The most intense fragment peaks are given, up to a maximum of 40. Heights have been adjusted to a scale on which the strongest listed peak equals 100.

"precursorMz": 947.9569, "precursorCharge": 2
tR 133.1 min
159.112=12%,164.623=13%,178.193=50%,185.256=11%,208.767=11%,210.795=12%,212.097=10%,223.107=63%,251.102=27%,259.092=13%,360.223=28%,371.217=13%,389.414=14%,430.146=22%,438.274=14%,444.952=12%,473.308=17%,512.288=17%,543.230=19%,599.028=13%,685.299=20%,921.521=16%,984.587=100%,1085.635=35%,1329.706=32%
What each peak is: 360.223 (y4); 473.308 (y5 +L); 984.587 (y10); 1085.635 (y11 +T); 1329.706 (y13 +ED); 251.102 (b2 +SY); 223.107 (a2); 259.092 (int. EE); 512.288 (int. PMGLL)
Rank 1: SYEGEEDTPMGLLLGGVK
Confidence: highly likely
Precursor mass error: -2.0 ppm; Intensity explained: 56%; Bonds covered: 6 of 17; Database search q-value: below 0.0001; Measured neutral mass: 1893.899 Da; Residues whose order the peaks leave open: S1-Y2, E3-E5, E6-D7, P9-L13, G15-K18

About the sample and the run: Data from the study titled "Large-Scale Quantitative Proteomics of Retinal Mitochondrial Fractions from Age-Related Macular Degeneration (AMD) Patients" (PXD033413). Sample source (organism): Homo sapiens. Sample conditions: material: retinal pigment epithelium, organelle-enriched fraction; clinical group: early AMD (Minnesota Grading System stage 2). Proteins were subjected to digestion with trypsin. Measurements were performed with Orbitrap Fusion Lumos as the instrument.